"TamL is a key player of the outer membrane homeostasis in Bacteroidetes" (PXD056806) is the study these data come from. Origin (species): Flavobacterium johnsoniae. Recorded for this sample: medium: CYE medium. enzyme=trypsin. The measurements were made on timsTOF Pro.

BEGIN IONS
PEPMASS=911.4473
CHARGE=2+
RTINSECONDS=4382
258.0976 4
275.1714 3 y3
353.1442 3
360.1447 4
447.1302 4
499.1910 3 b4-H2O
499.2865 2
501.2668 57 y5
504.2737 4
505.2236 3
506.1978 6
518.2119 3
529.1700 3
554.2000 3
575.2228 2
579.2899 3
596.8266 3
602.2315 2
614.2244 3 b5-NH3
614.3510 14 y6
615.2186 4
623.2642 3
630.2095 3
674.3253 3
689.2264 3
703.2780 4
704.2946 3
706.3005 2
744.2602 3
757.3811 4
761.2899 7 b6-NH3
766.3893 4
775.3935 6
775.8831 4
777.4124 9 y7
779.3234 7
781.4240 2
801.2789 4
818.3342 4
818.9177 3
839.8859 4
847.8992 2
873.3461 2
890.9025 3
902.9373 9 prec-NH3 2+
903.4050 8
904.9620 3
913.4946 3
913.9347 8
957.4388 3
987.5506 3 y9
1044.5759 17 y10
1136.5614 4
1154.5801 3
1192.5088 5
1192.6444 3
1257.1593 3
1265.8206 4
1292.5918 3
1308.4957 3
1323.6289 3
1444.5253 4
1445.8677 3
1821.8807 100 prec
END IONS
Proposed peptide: WSQDNFGPIYIPEAGK (confidence 0.90)
Mods: none
Chemical formula: C85H120N20O25
Calculated mass: 1820.8733 Da
Intensity explained: 54%
Source protein: Signal peptidase I (SAMN05444388_103189, A0A1M5KRY5)
Taxon: Flavobacterium johnsoniae
Stretches of unproven order: W1-F6, P8-I9, P12-E13, A14-K16